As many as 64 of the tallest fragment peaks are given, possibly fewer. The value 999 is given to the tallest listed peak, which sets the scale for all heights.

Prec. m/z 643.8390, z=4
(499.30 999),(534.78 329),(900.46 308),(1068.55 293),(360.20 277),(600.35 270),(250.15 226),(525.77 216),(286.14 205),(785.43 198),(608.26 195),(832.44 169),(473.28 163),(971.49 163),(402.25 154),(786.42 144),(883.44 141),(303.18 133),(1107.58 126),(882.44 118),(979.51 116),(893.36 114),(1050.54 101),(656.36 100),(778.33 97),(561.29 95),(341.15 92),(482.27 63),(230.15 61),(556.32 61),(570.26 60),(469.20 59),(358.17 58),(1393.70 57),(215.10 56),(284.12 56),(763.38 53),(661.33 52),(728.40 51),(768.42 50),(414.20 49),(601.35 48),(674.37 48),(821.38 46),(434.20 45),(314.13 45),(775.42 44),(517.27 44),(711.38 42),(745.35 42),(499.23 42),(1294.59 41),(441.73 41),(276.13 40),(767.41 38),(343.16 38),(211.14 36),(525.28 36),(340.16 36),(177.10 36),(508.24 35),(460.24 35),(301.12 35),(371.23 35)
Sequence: TKTETITGFQVDAIPANGQTPVQR [99%]
Mods: none
Elemental formula: C111H182N32O38
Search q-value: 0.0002
Source protein: Fibronectin (Fn1, P11276)
Peak annotations:
- 303.18: y2
- 402.25: y3
- 499.30: y4
- 250.15: y4^2
- 600.35: y5
- 728.40: y6
- 785.43: y7
- 230.15: b2
- 460.24: b4
- 561.29: b5
- 674.37: b6
- 775.42: b7
- 832.44: b8
- 979.51: b9
- 1107.58: b10
- 482.27: y4-17
- 711.38: y6-17
- 767.41: y7-18
- 882.44: y8-17
- 441.73: y8-17^2
- 1050.54: y10-17
- 525.28: y10-18^2
- 525.77: y10-17^2
- 656.36: b6-18
- 211.14: int. IP
- 215.10: int. VD
- 276.13: int. FQ
- 286.14: int. VDA
- 340.16: int. PANG
- 343.16: int. QVD
- 414.20: int. QVDA
- 434.20: int. TGFQ

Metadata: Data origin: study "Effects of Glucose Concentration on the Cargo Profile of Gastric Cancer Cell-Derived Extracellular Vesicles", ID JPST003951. This one is from Mus musculus. Conditions of this sample: strain: GAN-KP gastric cancer cells; material: extracellular vesicles from conditioned medium. For digestion, trypsin was used. Measured on Q Exactive.